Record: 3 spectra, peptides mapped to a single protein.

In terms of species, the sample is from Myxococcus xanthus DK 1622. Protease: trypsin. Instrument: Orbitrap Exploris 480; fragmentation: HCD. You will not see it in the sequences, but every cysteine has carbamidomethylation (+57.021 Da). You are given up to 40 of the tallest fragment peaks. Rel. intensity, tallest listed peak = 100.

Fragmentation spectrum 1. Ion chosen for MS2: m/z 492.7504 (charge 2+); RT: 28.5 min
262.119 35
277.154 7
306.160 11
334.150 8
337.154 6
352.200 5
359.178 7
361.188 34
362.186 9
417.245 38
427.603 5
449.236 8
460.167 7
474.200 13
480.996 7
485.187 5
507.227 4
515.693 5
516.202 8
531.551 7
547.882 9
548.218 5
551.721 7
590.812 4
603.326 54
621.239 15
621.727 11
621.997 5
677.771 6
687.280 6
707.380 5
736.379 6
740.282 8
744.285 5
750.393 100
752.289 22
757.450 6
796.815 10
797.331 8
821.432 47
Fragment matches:
ion	m/z
y3+ +LER	417.245
y4+ +W	603.326
y5+ +F	750.393
y6+ +A	821.432
Interpretation: YAFWLER (prob. 98%)

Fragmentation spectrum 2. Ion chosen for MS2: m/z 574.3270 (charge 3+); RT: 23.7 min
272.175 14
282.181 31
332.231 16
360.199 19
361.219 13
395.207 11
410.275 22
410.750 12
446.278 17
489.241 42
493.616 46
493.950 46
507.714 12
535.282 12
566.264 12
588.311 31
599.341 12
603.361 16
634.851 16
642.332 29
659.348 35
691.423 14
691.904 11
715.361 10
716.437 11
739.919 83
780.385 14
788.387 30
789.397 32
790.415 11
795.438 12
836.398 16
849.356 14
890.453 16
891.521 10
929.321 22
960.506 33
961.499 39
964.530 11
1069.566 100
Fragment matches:
ion	m/z
y3+ +QGR	360.199
y4+ +E	489.241
y5+ +V	588.311
y6+ +A	659.348
y7+ +E	788.387
y10+ +PAI	1069.566
y10++	535.282
y12++ +AK	634.851
y14++ +PL	739.919
y14+++	493.616
b8++	410.750
y15-H2O++	795.438
PLA internal	282.181
PLAK internal	410.275
y14+++ iso1	493.950
Interpretation: IEPLAKPAIEAVEQGR (prob. 99%)

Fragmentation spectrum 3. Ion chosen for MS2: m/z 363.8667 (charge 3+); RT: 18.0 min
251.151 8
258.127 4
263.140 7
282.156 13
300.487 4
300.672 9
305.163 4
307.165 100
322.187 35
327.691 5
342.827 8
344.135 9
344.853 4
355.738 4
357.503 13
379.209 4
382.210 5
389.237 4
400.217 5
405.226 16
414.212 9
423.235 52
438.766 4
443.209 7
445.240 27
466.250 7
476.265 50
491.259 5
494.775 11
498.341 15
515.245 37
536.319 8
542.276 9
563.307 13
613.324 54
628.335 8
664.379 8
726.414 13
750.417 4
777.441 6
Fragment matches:
ion	m/z
y3+ +MVR	405.226
y4+ +A	476.265
y5+ +H	613.324
y5++	307.165
y6+ +L	726.414
y7++ +Y	445.240
y8++ +V	494.775
LH internal	251.151
VY internal	263.140
LHA internal	322.187
YLH internal	414.212
Interpretation: TVYLHAMVR (prob. 99%)

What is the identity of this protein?
Valine--tRNA ligase (valS, Q1D3Z2).

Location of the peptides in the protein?
YAFWLER (21-27), IEPLAKPAIEAVEQGR (369-384), TVYLHAMVR (541-549).

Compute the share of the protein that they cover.
Covered residues: 32/1306 (2%).